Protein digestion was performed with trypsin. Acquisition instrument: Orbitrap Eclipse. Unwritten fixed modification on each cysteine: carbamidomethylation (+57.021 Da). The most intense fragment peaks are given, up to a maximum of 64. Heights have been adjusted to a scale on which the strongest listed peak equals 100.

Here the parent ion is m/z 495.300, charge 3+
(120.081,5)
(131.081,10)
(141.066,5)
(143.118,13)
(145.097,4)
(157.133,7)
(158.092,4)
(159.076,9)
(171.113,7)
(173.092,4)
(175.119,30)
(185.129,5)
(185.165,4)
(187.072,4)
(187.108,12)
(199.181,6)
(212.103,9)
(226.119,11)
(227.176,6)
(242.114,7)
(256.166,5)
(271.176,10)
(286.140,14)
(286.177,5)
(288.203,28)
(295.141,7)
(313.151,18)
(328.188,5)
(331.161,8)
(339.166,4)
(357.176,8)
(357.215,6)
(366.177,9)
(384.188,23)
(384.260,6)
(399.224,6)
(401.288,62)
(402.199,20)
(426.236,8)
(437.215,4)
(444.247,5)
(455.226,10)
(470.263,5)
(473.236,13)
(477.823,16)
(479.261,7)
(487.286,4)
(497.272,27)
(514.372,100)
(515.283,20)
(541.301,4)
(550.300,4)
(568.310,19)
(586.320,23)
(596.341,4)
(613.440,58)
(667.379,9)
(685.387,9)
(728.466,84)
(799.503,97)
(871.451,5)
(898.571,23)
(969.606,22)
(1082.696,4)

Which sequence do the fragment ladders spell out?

Precursor record: m/z 495.300 | charge 3+ | neutral mass 1482.878 Da.

The y-ion series, read from the C-terminus, with a start of 19.018 (water plus a proton):
y1 175.119: +156.101 = R
y2 288.203: +113.084 = L/I
y3 401.288: +113.085 = L/I
y4 514.372: +113.084 = L/I
y5 613.440: +99.068 = V
y6 728.466: +115.026 = D
y7 799.503: +71.037 = A
y8 898.571: +99.068 = V
y9 969.606: +71.035 = A
y10 1082.696: +113.090 = L/I
Gap from the last y ion to MH+: 401.19 = a gap (residues unknown)

b-ion series, N-terminus onward, starting at 1.007 (a proton):
b2 159.076: +158.069 = maybe A + S, or G + T; order not shown
b4 331.161: +172.085 = maybe A + T; order not shown
b5 402.199: +71.038 = A
b6 515.283: +113.084 = L/I
b7 586.320: +71.037 = A
b8 685.387: +99.067 = V
b(n) 871.451: +186.064 = maybe W, or A + D, or E + G; order not shown

That gives {158.069}{172.085}ALAVADVLLLR; these steps do not settle the rest. Any L could be I.

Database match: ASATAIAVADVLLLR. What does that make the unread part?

- AS: calculated 158.069, observed 158.069
- AT: calculated 172.085, observed 172.085
Calculated mass 1482.877 Da; observed 1482.878 Da.

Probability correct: 99%
Explained peaks:
- y1, 175.119
- y2, 288.203
- y3, 401.288
- y4, 514.372
- y5, 613.440
- y6, 728.466
- y7, 799.503
- y8, 898.571
- y9, 969.606
- y10, 1082.696
- b2, 159.076
- b4, 331.161
- b5, 402.199
- b6, 515.283
- b7, 586.320
- b8, 685.387
- b10, 871.451
- y1-NH3, 158.092
- y2-NH3, 271.176
- y3-NH3, 384.260
- b2-H2O, 141.066
- b3-H2O, 212.103
- b4-H2O, 313.151
- b5-H2O, 384.188
- b6-H2O, 497.272
- b7-H2O, 568.310
- b8-H2O, 667.379
- a2, 131.081
- a6, 487.286
- internal AV-CO, 143.118
- internal AT-CO, 145.097
- internal AI-CO, 157.133
- internal AV, 171.113
- internal AT, 173.092
- internal AI, 185.129
- internal AD, 187.072
- internal LL-CO, 199.181
- internal LL, 227.176
- internal AIA, 256.166
- internal VAD, 286.140
- internal TAI, 286.177
- internal DVL, 328.188
- internal AVAD, 357.176
- internal ATAI, 357.215
- internal ADVL, 399.224